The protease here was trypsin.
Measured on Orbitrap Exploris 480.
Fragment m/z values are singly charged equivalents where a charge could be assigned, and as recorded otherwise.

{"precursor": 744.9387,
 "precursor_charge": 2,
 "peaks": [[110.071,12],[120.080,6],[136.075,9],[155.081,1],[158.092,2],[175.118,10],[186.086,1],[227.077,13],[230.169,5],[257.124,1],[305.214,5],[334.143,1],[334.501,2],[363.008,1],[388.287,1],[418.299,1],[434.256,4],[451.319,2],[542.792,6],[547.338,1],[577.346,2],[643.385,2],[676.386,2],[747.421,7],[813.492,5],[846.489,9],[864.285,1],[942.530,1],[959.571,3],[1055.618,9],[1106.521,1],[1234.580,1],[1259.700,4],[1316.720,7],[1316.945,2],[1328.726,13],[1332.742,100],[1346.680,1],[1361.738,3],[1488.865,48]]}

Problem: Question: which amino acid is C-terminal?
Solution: R = arginine.

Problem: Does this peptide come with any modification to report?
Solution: Yes, it is modified: a TMTpro tag on the N-terminus.

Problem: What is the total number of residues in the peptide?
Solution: The peptide has 10 residues.

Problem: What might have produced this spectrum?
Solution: [TMTpro]-ELEAVIQQVR, probability 99%

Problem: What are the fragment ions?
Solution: [(175.118, "y1"), (643.385, "y5"), (813.492, "y7"), (942.530, "y8"), (1055.618, "y9"), (434.256, "b1"), (547.338, "b2"), (676.386, "b3"), (747.421, "b4"), (846.489, "b5"), (959.571, "b6"), (158.092, "y1-NH3"), (1488.865, "precursor"), (305.214, "intact tag")]

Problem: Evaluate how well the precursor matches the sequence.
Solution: Theoretical m/z 744.9389; mass error -0.3 ppm.

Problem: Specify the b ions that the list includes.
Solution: b1, b2, b3, b4, b5 and b6.

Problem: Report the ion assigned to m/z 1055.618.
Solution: Peak at m/z 1055.618, assigned y9: the last 9 residues (LEAVIQQVR), charge 1+.

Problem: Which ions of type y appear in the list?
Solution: y1, y5, y7, y8 and y9.